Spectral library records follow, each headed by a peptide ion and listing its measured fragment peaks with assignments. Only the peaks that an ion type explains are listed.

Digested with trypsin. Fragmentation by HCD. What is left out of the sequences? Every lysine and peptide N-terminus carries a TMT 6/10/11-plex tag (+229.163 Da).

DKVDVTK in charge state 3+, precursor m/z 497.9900
230.172 698 intact tag
345.200 222 b1
351.733 68 b2^2+
376.280 209 y1
401.273 72 b3^2+
458.783 999 b4^2+
477.326 243 y2
508.309 60 b5^2+
572.365 89 int KVD
574.380 152 y6^2+
576.397 496 y3
691.423 121 y4
790.497 64 y5
916.551 82 b4
Assignment confidence: very high

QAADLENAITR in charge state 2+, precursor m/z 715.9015
102.056 51 imm E
112.088 55 imm R-NH3
158.093 85 y1-NH3
175.120 431 y1
230.172 999 intact tag
259.141 86 y2-NH3
276.168 45 y2
330.237 126 a1
358.232 220 b1
428.220 37 int LENA
429.269 109 b2
500.306 74 b3
574.334 111 y5
615.335 343 b4
728.420 117 b5
816.465 255 y7
857.462 150 b6
971.509 86 b7
1002.528 41 y9
1042.548 78 b8
1073.566 114 y10
Assignment confidence: very high

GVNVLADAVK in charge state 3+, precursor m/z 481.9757
159.077 43 int AD-CO
187.073 54 int AD
230.172 97 intact tag
258.110 31 int ADA
300.160 45 int LAD
376.279 579 y1
386.264 59 b2
472.315 46 a3
475.349 448 y2
500.308 652 b3
546.386 225 y3
571.381 210 a4
599.376 999 b4
661.413 270 y4
712.460 184 b5
732.452 252 y5
783.506 37 b6
898.529 76 b7
969.557 61 b8
Assignment confidence: very high

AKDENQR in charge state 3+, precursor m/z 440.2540
101.071 107 imm Q
112.086 167 imm R-NH3
158.092 189 y1-NH3
175.118 999 y1
230.170 830 intact tag
387.250 602 b3^2+
434.585 142 p-NH3^3+
434.916 145 p-NH3^3+ isotope
451.768 178 b4^2+
508.791 196 b5^2+
546.258 287 y4
572.824 256 b6^2+
Assignment confidence: high